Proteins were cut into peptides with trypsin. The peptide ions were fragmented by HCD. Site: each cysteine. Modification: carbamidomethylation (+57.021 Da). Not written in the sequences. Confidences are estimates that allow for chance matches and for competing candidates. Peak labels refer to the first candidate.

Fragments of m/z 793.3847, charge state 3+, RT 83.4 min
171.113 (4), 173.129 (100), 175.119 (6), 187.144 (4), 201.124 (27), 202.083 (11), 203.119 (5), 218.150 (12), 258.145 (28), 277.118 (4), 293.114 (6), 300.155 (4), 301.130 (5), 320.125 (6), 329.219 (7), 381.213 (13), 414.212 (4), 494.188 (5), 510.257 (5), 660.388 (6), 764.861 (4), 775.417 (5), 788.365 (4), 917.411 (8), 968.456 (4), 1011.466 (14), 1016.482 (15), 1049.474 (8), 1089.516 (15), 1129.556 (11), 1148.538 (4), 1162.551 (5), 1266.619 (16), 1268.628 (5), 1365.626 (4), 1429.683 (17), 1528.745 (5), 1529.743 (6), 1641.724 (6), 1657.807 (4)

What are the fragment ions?
218.150 = y2, 381.213 = y3, 510.257 = y4, 788.365 = y6, 917.411 = y7, 1016.482 = y8, 1129.556 = y9, 1266.619 = y10, 1429.683 = y11, 1528.745 = y12, 1657.807 = y13, 1011.466 = y16++, 1089.516 = y18++, 201.124 = b2, 258.145 = b3, 173.129 = a2, 171.113 = int. IG, 202.083 = int. SN, 277.118 = int. FE, 293.114 = int. YE, 301.130 = int. YH, 414.212 = int. YHL, 494.188 = int. SNYE, 1529.743 = y12 M+1

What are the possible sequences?
SIGVSNYEVYHLVEMFEYAK (confidence 99%)

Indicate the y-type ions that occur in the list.
y2, y3, y4, y6, y7, y8, y9, y10, y11, y12, y13, y16 and y18.

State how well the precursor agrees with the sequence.
The m/z should be 793.3840 in theory, so the error is +0.9 ppm.

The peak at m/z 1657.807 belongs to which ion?
The annotation at m/z 1657.807 is y13, which stands for the last 13 residues (EVYHLVEMFEYAK), charge 1+.

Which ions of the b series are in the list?
b2 and b3.